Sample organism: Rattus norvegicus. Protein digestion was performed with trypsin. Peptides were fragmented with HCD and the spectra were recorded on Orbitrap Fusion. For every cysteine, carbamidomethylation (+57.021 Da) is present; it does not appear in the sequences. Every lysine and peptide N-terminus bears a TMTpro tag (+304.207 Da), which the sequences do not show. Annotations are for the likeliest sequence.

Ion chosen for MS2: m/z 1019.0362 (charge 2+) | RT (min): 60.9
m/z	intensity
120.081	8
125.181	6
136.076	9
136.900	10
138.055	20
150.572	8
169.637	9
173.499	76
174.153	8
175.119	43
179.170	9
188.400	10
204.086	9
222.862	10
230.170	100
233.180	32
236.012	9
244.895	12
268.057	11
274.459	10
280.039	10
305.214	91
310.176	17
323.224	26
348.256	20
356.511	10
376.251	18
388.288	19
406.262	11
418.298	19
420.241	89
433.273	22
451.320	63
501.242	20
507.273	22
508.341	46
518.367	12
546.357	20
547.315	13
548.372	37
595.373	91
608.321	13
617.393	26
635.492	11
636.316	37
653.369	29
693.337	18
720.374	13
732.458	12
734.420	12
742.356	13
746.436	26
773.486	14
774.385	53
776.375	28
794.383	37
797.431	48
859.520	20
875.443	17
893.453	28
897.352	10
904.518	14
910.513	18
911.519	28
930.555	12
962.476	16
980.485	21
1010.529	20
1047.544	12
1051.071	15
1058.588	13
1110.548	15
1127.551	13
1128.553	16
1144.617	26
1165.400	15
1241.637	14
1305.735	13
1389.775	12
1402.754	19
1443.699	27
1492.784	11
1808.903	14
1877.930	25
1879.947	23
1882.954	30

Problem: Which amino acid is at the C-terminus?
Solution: That is lysine (K).

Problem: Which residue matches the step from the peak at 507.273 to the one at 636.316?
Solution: Observed 129.043, residue mass 129.043, matched to glutamate (E).

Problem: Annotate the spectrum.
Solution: cleaved tag at 305.214; y3 at 595.373; b1 at 420.241; y1 at 451.320; y5 at 797.431; y2 at 508.341; b5 at 794.383; b3 at 636.316; b6 at 893.453; b5-18 at 776.375; y8 at 1144.617; b2 at 507.273; b7 at 980.485; prec-17(2+) at 1010.529; b4 at 693.337; y6 at 910.513; b6-18 at 875.443; b7-18 at 962.476; b8 iso1 at 1128.553; b8 at 1127.551; a3 at 608.321; immonium F at 120.081

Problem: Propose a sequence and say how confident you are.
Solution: DSEGTVSFLSDSGK - 99%

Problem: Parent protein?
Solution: cGMP-specific 3',5'-cyclic phosphodiesterase (Pde5a, O54735), residues 75 to 88 (other genes whose proteins hold it: 2).

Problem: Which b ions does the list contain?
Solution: b1, b2, b3, b4, b5, b6, b7 and b8.

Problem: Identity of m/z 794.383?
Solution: Ion: b5. m/z: 794.383. Corresponds to the first 5 residues (DSEGT), charge 1+.

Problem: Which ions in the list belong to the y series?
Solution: y1, y2, y3, y5, y6 and y8.